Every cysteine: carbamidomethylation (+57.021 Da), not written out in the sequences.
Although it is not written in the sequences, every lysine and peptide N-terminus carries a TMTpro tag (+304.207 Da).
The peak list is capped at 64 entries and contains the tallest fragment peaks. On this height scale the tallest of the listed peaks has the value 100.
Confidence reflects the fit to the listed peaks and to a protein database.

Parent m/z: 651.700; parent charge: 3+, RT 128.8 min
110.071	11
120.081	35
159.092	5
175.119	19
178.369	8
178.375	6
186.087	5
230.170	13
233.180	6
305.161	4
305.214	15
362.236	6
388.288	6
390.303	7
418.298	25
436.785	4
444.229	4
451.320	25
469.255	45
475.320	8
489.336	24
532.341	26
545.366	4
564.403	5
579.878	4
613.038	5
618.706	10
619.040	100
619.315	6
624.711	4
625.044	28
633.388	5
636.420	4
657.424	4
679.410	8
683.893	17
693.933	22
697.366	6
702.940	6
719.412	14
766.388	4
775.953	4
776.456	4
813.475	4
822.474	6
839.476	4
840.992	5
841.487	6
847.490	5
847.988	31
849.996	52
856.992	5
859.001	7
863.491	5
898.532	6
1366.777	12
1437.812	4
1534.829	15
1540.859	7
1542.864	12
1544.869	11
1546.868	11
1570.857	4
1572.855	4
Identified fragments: 175.119 y1+, 469.255 y3+, 697.366 y5+, 418.298 b1+, 489.336 b2+, 657.424 b4+, 545.366 b5++, 305.161 y2-NH3+, 766.388 y6-H3PO4+, 1366.777 y9-H3PO4+, 683.893 y9-H3PO4++, 1437.812 y10-H3PO4+, 719.412 y10-H3PO4++, 579.878 b6-H3PO4++, 636.420 b7-H3PO4++, 693.933 b8-H3PO4++, 390.303 a1+, 619.040 prec-H3PO4+++, 120.081 immonium F, 305.214 tag ion
Proposed sequence: LAPAKS(+79.97)LDFFR (99%)
Mods: phosphorylation on S6
Molecular formula: C76[13C]14H144N17[15N]4O24P
Theoretical neutral mass: 1952.0782 Da
Explained intensity: 47%
Bonds covered: 7 of 10
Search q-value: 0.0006
Order taken from the database: P3-A4, L7-D8

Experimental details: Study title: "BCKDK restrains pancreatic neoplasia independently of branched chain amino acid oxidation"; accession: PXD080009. The sample was obtained from Mus musculus. Pancreas ground under liquid nitrogen, lysed with SDC, S-trap tryptic digestion, TMTpro 16-plex labelling, Fe-NTA phosphopeptide enrichment, nanoLC Orbitrap Fusion Lumos with FAIMS, DDA hrMS2. Sample conditions: material: pancreas tissue; extract: phosphopeptide enrichment (Fe-NTA). Enzyme: trypsin. Peptides were fragmented with HCD and the spectra were recorded on Orbitrap Fusion Lumos.